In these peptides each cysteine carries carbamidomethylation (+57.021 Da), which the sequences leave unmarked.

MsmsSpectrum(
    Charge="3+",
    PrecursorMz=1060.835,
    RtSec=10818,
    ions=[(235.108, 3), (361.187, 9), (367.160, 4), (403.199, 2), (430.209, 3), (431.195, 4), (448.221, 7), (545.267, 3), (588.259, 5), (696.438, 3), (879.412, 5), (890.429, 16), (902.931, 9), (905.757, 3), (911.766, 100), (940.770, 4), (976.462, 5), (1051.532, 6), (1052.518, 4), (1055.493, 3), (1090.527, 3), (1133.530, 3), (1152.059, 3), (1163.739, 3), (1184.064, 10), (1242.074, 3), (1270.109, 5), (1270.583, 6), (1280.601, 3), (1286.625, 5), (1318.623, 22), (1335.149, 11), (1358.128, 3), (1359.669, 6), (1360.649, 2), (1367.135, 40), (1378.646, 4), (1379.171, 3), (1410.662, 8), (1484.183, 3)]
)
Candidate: VNFSPPGDTSNLFPGTWYLERVDEM[+15.9949]HR
How sure: fairly confident
PTMs: oxidation on M25; Chemical formula: C142H206N38O44S; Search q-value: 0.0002; Neutral mass: 3179.483 Da; Order taken from the database: V1-N2, G7-D8, S10-L12, P14-D23, E24-R27
Identified fragments:
235.108 → internal-FS
361.187 → b3
367.160 → internal-PPGD
403.199 → internal-FPGT
430.209 → b4-18
431.195 → b4-17
448.221 → b4
545.267 → b5
588.259 → y4
902.931 → y14^2
940.770 → y24^3
976.462 → y15^2
1133.530 → y18^2
1152.059 → y19-64^2
1184.064 → y19^2
1270.109 → y21^2
1286.625 → y22-64^2
1318.623 → y22^2
1335.149 → y23-64^2
1358.128 → y23-18^2
1367.135 → y23^2
1410.662 → y24^2
1484.183 → y25^2

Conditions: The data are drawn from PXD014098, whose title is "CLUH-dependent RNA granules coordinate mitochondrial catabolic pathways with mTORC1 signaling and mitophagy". Organism: Mus musculus. Recorded for this sample: material: primary hepatocytes; genotype: liver-specific Cluh knockout. Peptides were generated by digestion with trypsin. Instrument: Q Exactive (fragmentation by HCD).